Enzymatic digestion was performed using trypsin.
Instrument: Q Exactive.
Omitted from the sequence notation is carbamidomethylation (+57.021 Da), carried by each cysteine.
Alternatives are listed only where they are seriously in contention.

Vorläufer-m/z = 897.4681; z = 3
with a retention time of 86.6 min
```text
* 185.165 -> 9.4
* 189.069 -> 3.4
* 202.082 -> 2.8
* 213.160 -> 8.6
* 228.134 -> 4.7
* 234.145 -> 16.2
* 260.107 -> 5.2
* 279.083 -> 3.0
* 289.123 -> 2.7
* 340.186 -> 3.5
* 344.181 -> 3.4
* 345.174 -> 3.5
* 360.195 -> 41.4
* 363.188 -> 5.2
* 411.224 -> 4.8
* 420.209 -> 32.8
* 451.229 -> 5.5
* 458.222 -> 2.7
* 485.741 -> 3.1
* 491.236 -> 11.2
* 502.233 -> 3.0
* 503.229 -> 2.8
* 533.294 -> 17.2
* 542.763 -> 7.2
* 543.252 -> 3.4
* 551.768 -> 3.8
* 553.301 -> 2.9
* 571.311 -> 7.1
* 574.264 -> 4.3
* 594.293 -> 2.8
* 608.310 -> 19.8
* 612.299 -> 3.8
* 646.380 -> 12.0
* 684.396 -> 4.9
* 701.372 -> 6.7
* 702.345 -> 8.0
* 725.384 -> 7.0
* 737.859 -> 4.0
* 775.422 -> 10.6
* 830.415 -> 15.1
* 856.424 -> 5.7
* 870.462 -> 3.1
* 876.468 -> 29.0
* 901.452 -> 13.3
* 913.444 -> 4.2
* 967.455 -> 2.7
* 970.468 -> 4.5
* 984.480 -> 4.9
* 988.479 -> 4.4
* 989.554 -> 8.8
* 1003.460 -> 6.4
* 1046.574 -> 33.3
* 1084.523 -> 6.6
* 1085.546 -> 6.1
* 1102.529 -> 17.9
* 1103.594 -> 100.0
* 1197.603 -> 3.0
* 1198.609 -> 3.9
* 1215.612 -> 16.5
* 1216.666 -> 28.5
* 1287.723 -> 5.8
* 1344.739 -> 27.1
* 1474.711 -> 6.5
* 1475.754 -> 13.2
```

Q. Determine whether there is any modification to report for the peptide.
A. Yes, specifically oxidation on M3.

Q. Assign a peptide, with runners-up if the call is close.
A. VIM(+15.99)MPLEASNLMGAIGGITELIGESK
Confidence: 0.95

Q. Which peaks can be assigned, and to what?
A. a(2) (185.165); int. MG (189.069); int. SN (202.082); b(2) (213.160); int. NL (228.134); y(2) (234.145); int. MGA (260.107); int. M(+15.99)M (279.083); int. PLE (340.186); int. ITE (344.181); y(3)-H2O (345.174); b(3) (360.195); y(3) (363.188); int. PLEA (411.224); y(4) (420.209); b(4) (491.236); y(5) (533.294); int. PLEASN (612.299); y(6) (646.380); b(6) (701.372); y(7) (775.422); b(7) (830.415); y(8) (876.468); b(8) (901.452); b(9)-H2O (970.468); b(9) (988.479); y(9) (989.554); y(10) (1046.574); b(10)-H2O (1084.523); b(10) (1102.529); y(11) (1103.594); b(11)-H2O (1197.603); b(11)-H2O 13C (1198.609); b(11) (1215.612); y(13) (1287.723); y(14) (1344.739); b(14) (1474.711)

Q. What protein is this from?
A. Protein QmcA (GPY51_11310, A0A6L9JKT9), residues 278 to 303.

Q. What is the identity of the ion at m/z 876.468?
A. m/z: 876.468 | Ion: y(8) | Description: the last 8 residues (TELIGESK), charge 1+

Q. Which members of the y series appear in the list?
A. y2, y3, y4, y5, y6, y7, y8, y9, y10, y11, y13 and y14.

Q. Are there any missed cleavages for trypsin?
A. Count: 0.